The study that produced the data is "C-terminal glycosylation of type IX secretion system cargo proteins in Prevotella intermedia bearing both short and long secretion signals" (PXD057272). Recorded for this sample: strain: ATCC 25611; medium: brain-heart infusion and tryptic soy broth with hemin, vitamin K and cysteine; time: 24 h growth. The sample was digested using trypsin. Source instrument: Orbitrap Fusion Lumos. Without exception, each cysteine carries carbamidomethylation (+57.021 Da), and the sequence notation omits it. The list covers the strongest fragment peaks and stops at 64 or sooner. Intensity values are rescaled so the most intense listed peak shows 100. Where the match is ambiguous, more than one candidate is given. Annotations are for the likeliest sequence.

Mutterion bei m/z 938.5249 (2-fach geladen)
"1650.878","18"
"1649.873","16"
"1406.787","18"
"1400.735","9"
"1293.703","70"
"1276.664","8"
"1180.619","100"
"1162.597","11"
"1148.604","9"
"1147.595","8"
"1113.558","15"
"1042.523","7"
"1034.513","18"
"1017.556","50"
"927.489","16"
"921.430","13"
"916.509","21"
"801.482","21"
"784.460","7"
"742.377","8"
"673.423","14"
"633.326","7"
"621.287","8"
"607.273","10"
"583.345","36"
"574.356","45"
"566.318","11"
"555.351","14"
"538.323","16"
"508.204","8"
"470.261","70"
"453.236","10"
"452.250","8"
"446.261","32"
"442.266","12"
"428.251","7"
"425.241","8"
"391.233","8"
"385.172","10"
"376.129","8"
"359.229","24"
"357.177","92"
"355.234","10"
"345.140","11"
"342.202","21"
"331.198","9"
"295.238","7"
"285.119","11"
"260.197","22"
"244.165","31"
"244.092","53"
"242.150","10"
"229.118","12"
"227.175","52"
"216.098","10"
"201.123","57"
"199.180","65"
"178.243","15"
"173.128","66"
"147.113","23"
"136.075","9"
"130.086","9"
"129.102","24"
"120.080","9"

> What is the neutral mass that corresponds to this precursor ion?
Neutral mass = 2 × (m/z − 1.00728) = 1875.035 Da.

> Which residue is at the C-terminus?
It is lysine (K).

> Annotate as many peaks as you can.
m/z 147.113: y1
m/z 260.197: y2
m/z 446.261: y4
m/z 574.356: y5
m/z 673.423: y6
m/z 801.482: y7
m/z 916.509: y8
m/z 1017.556: y9
m/z 1180.619: y10
m/z 1293.703: y11
m/z 1406.787: y12
m/z 1649.873: y14
m/z 227.175: b2
m/z 342.202: b3
m/z 470.261: b4
m/z 583.345: b5
m/z 129.102: y1-H2O
m/z 130.086: y1-NH3
m/z 428.251: y4-H2O
m/z 784.460: y7-NH3
m/z 452.250: b4-H2O
m/z 453.236: b4-NH3
m/z 566.318: b5-NH3
m/z 199.180: a2
m/z 442.266: a4
m/z 555.351: a5
m/z 201.123: internal ID-CO
m/z 216.098: internal DQ-CO
m/z 229.118: internal ID
m/z 242.150: internal QL
m/z 244.092: internal DQ
m/z 345.140: internal TDQ
m/z 355.234: internal QLL
m/z 357.177: internal IDQ
m/z 508.204: internal YTDQ
m/z 136.075: imm(Y)
m/z 1650.878: y14 iso1

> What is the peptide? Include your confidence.
LIDQLLYTDQVKGEIK
Assignment confidence: 99%
Other possibilities: none close

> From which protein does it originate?
Signal peptide peptidase SppA (sppA, A0A2M8MAL7), residues 257 to 272.

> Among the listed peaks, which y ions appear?
y1, y2, y4, y5, y6, y7, y8, y9, y10, y11, y12 and y14.

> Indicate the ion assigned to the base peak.
The identity of the m/z 1180.619 peak is y10: the last 10 residues (YTDQVKGEIK), charge 1+.

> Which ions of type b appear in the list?
b2, b3, b4 and b5.